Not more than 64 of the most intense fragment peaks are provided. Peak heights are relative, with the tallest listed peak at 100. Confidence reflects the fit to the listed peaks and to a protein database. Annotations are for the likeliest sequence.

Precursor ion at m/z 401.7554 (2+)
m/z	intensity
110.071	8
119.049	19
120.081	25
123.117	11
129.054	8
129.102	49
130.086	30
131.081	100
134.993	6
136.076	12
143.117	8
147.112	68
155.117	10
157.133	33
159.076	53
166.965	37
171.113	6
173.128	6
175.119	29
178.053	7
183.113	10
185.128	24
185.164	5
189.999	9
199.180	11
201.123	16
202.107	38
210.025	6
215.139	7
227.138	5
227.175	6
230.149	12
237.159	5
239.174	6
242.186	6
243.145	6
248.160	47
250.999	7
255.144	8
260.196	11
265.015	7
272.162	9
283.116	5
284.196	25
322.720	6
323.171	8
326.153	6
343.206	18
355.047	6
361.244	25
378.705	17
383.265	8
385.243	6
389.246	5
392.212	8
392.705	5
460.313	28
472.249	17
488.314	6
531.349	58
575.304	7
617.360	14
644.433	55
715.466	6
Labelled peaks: 147.112 is y_1 +K; 248.160 is y_2 +T; 361.244 is y_3 +I; 460.313 is y_4 +V; 531.349 is y_5 +A; 644.433 is y_6 +L; 322.720 is y_6^2+; 715.466 is y_7 +A; 159.076 is b_2 +SA; 272.162 is b_3 +L; 129.102 is y_1-H2O; 130.086 is y_1-NH3; 230.149 is y_2-H2O; 131.081 is a_2; 143.117 is internal AV-CO; 157.133 is internal AL-CO; 171.113 is internal AV; 185.128 is internal AL; 215.139 is internal IT; 284.196 is internal LAV; 385.243 is internal AVIT
Peptide matches:
- SALAVITK (99%)
Molecular formula: C36H67N9O11; Calculated monoisotopic mass: 801.4960 Da; Precursor mass error: +0.3 ppm; Backbone bonds with an ion: 7 of 7; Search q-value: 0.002; Source protein: Uncharacterized protein (DDB_G0281185, Q54UA6); Species: Dictyostelium discoideum; Observed mass: 801.496 Da

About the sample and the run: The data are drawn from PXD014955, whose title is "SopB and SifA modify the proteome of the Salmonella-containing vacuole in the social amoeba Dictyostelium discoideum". The study covers Dictyostelium discoideum and Salmonella enterica subsp. enterica serovar Typhimurium str. 14028S. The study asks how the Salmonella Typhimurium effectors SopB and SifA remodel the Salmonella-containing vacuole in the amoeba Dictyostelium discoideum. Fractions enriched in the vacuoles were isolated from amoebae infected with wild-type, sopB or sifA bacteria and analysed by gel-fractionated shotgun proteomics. Sample details: fraction: gel slice 1. Proteins were digested with trypsin. Instrument: Q Exactive; fragmentation: HCD.